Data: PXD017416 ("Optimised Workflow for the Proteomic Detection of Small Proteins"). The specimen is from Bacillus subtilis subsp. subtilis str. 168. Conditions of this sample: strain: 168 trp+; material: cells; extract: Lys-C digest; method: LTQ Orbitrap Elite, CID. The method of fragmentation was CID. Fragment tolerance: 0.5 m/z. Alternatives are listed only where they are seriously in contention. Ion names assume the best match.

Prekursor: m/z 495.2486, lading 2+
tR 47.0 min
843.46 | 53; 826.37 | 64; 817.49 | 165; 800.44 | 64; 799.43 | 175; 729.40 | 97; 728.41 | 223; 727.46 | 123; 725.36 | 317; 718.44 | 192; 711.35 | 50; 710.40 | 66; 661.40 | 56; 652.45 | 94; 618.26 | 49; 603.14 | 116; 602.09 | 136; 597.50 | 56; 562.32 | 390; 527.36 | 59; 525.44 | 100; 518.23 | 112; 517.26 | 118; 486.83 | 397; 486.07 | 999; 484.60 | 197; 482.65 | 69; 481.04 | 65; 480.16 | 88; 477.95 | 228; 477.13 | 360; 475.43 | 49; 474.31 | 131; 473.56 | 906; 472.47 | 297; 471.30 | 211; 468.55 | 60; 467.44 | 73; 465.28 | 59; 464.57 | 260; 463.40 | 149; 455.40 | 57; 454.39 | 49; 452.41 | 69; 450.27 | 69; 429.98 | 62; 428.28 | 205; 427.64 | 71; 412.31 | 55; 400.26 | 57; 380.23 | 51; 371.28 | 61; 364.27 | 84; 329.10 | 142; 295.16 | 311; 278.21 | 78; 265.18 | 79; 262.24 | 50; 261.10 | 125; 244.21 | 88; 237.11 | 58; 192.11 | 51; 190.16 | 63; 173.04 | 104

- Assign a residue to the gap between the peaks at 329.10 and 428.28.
  The gap is 99.18, which matches valine (V), residue mass 99.07.

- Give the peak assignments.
  261.10 -> y3 +GGK, 463.40 -> y5 +DS, 562.32 -> y6 +V, 661.40 -> y7 +V, 718.44 -> y8 +G, 817.49 -> y9 +V, 173.04 -> b1 +[+43.0058]-E, 329.10 -> b3 +VG, 428.28 -> b4 +V, 527.36 -> b5 +V, 729.40 -> b7 +DS, 843.46 -> b9 +GG, 400.26 -> a4, 244.21 -> a2 or y3-NH3, 486.07 -> prec-H2O++

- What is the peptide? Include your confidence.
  {"[+43.0058]-EVGVVDSGGK": "fairly confident"}

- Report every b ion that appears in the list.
  b1, b3, b4, b5, b7 and b9.

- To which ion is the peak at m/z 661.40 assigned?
  The ion at m/z 661.40 is y7, corresponding to the last 7 residues (VVDSGGK), charge 1+.

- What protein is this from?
  Protein YloV (yloV, O34751), residues 181 to 190.

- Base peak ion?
  You are looking at prec-H2O++ at m/z 486.07, which corresponds to the whole peptide after loss of water.